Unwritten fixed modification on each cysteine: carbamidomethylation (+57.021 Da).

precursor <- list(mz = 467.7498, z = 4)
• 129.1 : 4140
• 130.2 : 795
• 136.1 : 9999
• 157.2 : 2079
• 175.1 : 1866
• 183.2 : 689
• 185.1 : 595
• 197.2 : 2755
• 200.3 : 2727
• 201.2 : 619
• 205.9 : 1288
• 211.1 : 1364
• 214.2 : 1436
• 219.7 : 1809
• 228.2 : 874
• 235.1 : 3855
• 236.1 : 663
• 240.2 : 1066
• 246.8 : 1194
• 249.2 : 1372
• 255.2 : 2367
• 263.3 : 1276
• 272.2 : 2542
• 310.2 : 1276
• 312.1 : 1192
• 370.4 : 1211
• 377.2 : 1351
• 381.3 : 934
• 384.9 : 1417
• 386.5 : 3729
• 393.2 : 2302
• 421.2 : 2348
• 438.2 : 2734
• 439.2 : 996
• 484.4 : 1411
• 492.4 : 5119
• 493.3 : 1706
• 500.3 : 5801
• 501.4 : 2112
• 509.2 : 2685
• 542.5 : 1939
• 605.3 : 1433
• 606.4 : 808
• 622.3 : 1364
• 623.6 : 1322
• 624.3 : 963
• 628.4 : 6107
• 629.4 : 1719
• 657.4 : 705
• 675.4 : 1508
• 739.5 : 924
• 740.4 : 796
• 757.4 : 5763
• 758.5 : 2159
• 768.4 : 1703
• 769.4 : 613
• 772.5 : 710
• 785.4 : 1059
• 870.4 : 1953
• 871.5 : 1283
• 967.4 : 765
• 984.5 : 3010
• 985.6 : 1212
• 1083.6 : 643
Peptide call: KGDHAIYVNIEKNNPR
P(correct): 99%
Modifications: none
Formula: C81H130N26O25
Order not fixed by the main ion series: K1-H4, N9-I10
Identified fragments:
• 129.1 : 4140 = none
• 130.2 : 795 = none
• 136.1 : 9999 = Y immonium
• 157.2 : 2079 = none
• 175.1 : 1866 = y1
• 183.2 : 689 = none
• 185.1 : 595 = none
• 197.2 : 2755 = none
• 200.3 : 2727 = none
• 201.2 : 619 = none
• 205.9 : 1288 = none
• 211.1 : 1364 = none
• 214.2 : 1436 = none
• 219.7 : 1809 = b4²⁺
• 228.2 : 874 = none
• 235.1 : 3855 = none
• 236.1 : 663 = none
• 240.2 : 1066 = none
• 246.8 : 1194 = none
• 249.2 : 1372 = none
• 255.2 : 2367 = y2-NH3 or b5²⁺
• 263.3 : 1276 = none
• 272.2 : 2542 = y2
• 310.2 : 1276 = none
• 312.1 : 1192 = none
• 370.4 : 1211 = none
• 377.2 : 1351 = none
• 381.3 : 934 = none
• 384.9 : 1417 = none
• 386.5 : 3729 = none
• 393.2 : 2302 = b7²⁺
• 421.2 : 2348 = b4-NH3
• 438.2 : 2734 = b4
• 439.2 : 996 = b4 M+1
• 484.4 : 1411 = none
• 492.4 : 5119 = y8²⁺
• 493.3 : 1706 = none
• 500.3 : 5801 = y4
• 501.4 : 2112 = y4 M+1
• 509.2 : 2685 = b5
• 542.5 : 1939 = y9²⁺
• 605.3 : 1433 = b6-NH3
• 606.4 : 808 = none
• 622.3 : 1364 = b6
• 623.6 : 1322 = none
• 624.3 : 963 = none
• 628.4 : 6107 = y5
• 629.4 : 1719 = y5 M+1
• 657.4 : 705 = none
• 675.4 : 1508 = none
• 739.5 : 924 = none
• 740.4 : 796 = none
• 757.4 : 5763 = y6
• 758.5 : 2159 = y6 M+1
• 768.4 : 1703 = b7-NH3
• 769.4 : 613 = b7-NH3 M+1
• 772.5 : 710 = none
• 785.4 : 1059 = b7
• 870.4 : 1953 = y7 or y15²⁺
• 871.5 : 1283 = none
• 967.4 : 765 = y8-NH3
• 984.5 : 3010 = y8
• 985.6 : 1212 = y8 M+1
• 1083.6 : 643 = y9

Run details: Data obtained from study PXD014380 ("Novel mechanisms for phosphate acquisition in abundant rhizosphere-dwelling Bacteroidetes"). The sample material stems from Flavobacterium sp. 316. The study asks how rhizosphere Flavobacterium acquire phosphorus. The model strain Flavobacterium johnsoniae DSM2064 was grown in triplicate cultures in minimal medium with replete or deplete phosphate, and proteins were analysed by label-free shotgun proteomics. The enzyme used for digestion was trypsin. The mass spectrometer was Orbitrap Fusion ETD. The fragment scans are low resolution (about ±0.5 m/z).